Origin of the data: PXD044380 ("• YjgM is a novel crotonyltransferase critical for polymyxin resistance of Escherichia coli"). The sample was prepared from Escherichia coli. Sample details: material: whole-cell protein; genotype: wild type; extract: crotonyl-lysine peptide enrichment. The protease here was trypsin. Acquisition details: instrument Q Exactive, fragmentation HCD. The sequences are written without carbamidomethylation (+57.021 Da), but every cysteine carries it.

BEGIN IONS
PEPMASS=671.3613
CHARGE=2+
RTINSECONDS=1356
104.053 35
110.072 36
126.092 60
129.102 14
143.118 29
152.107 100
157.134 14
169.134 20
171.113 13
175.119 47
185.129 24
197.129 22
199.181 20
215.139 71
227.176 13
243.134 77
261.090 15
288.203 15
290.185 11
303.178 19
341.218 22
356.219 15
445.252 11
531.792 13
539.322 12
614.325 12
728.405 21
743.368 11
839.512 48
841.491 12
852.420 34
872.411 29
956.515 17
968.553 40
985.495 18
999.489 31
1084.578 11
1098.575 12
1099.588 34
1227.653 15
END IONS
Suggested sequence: ELMEGNAK(cr)IIR 0.99
Formula: C58H100N16O18S
Monoisotopic mass: 1340.7122 Da
Explained intensity: 34%
Bond coverage: 5 of 10
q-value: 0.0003
Taxon: Escherichia coli
Order taken from the database: E1-L2, G5-I9
Peak annotations: [(104.053, "immonium M"), (175.119, "y1"), (215.139, "a2"), (243.134, "b2"), (288.203, "y2"), (839.512, "y7"), (968.553, "y8"), (1099.588, "y9")]